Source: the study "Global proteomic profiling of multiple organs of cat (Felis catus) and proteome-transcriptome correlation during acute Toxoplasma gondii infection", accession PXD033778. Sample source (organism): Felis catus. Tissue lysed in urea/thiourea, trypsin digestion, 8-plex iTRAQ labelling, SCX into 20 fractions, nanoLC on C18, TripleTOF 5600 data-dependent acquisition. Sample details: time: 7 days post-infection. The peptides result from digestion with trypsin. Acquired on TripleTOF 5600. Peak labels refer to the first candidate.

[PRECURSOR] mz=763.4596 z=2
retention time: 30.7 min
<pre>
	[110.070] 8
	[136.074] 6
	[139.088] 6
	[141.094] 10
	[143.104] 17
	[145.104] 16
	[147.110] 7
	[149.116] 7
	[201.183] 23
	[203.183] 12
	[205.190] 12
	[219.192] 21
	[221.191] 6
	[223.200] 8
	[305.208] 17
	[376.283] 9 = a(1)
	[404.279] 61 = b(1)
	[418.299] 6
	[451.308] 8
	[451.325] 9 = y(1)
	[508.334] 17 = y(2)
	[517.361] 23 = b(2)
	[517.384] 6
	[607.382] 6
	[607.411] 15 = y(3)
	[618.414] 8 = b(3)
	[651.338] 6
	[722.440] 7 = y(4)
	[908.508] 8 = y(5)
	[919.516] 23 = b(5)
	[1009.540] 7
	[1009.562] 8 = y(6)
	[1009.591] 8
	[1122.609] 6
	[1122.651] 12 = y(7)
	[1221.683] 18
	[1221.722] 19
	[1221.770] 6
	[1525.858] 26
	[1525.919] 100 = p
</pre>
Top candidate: [iTRAQ8plex]-VLTWDVGK[iTRAQ8plex]
Estimated probability: 99%
Lower-ranked matches: none close
Modified residues: an iTRAQ 8-plex tag on the N-terminus and an iTRAQ 8-plex tag on K8
Calculated monoisotopic mass: 1524.9125 Da
Mass error: -5.2 ppm
Intensity explained: 50%
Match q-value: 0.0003
Protein match: AP-3 complex subunit mu-1 (AP3M1, A0ABI7ZZJ7)
Location: 351-358
Species: Felis catus
Stretches of unproven order: none